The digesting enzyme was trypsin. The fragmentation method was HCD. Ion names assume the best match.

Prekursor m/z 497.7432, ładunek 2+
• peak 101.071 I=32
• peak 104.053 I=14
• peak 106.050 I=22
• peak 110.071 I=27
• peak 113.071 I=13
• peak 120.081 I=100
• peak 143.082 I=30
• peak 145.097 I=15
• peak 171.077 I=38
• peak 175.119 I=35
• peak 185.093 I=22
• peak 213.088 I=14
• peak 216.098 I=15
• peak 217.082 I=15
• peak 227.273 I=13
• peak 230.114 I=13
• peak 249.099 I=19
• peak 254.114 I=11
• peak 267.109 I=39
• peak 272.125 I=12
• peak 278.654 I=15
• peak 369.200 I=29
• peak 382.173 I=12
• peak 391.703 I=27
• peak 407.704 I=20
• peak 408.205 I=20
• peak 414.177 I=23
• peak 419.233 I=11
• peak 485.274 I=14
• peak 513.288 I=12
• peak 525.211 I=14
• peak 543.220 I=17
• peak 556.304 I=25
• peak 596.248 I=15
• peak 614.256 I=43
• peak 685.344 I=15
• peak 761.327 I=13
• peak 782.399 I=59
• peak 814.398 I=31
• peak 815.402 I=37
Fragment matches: y1 +R = 175.119; y4 +HLM = 556.304; y4(2+) = 278.654; y5 +E = 685.344; y6 +P = 782.399; y6(2+) = 391.703; b2 +PD = 213.088; a2 = 185.093; M immonium = 104.053; H immonium = 110.071
Proposed peptide: PDPEHLMR (95%)
Monoisotopic mass: 993.4702 Da
Neutral mass: 993.472 Da
Specificity: one end was not made by the enzyme